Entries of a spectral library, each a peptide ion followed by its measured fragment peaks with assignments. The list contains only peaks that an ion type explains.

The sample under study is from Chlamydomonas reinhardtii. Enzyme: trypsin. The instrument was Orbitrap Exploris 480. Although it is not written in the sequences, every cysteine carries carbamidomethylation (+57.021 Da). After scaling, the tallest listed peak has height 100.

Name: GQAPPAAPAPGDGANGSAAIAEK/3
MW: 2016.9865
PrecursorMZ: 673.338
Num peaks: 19
169.0617 33 b2-NH3
186.0881 81 b2
240.1353 36 int PAA
257.1256 38 b3
337.1883 45 int APPA
347.1938 38 y3
408.2267 28 int PAAPA
460.2803 28 y4
505.2778 60 int PPAAPA
522.2691 38 b6
565.3101 40 a7
593.3039 100 b7
602.3459 58 y6
629.3079 90 y14 2+
689.3881 29 y7
746.4077 57 y8
860.4499 44 y9
881.4498 38 y20 2+
881.9479 50 y20 2+ isotope
Estimated confidence: 0.99

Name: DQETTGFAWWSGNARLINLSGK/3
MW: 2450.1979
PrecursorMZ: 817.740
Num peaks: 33
204.1344 27 y2
216.0981 9 a2
226.0824 19 b2-H2O
227.0664 38 b2-NH3
244.0930 100 b2
258.1241 8 int AW
276.1345 8 int GFA
291.1665 32 y3
306.1450 10 int TGF
356.1091 15 b3-NH3
373.1358 29 b3
404.2506 11 y4
456.1725 7 b4-H2O
518.2936 18 y5
557.2204 8 b5-H2O
615.3524 15 y12 2+
708.3921 35 y13 2+
801.4322 32 y14 2+
836.9502 35 y15 2+
910.4851 16 y16 2+
938.9951 41 y17 2+
989.5200 37 y18 2+
1040.0433 31 y19 2+
1095.5593 7 y20-H2O 2+
1096.0613 10 y20-NH3 2+
1104.5648 26 y20 2+
1142.6663 24 y11
1212.6713 13 y12-NH3
1229.6978 64 y12
1398.7515 13 y13-NH3
1415.7775 59 y13
1601.8568 24 y14
1672.8940 11 y15
Estimated confidence: 0.99